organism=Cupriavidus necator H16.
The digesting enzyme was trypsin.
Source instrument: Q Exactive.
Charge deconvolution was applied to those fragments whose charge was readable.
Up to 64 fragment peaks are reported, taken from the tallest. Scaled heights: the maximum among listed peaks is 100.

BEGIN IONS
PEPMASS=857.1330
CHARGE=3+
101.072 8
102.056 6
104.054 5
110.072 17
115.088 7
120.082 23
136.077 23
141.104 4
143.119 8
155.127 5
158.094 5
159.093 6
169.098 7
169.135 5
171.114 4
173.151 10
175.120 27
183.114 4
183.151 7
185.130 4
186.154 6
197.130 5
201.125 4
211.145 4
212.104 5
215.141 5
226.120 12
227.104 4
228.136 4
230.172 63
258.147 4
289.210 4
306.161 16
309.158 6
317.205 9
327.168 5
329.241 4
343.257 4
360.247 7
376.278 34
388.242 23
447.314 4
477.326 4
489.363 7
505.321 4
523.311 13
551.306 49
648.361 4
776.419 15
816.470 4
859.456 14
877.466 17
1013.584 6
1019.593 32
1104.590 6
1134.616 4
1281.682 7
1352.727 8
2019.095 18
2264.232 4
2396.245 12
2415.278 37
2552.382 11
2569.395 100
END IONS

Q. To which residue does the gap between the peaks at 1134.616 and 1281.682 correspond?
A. The spacing comes out at 147.066. That corresponds to phenylalanine (F), residue mass 147.068.

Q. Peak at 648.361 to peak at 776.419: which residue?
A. Delta = 128.058; match: glutamine (Q) (residue mass 128.059).

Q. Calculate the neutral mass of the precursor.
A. 2568.377 Da, where the mass equals 3 times (m/z − 1.00728).

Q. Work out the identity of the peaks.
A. 2569.40: prec+, 230.17: cleaved tag, 551.31: b3+, 1019.59: y6+, 175.12: y1+, 120.08: Imm-F, 136.08: Imm-Y, 388.24: b2+, 2019.10: y15+, 877.47: b6+, 306.16: y2+, 776.42: b5+, 859.46: b6-H2O+, 523.31: a3+, 226.12: PQ internal, 317.21: b1+, 101.07: Imm-Q, 1352.73: y9+, 1281.68: y8+, 360.25: a2+, 102.06: Imm-E, 309.16: PQT-H2O internal, 1104.59: b8+, 158.09: y1-NH3+, 197.13: TL-H2O internal, 327.17: PQT internal, 104.05: Imm-M, 215.14: TL internal, 228.14: LN internal, 1134.62: y7+, 185.13: LA internal, 289.21: a1+, 2264.23: b16+, 648.36: b4+

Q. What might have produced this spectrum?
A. (tmt)-SAYPQTLNLAFDK(tmt)VQEMR (99%)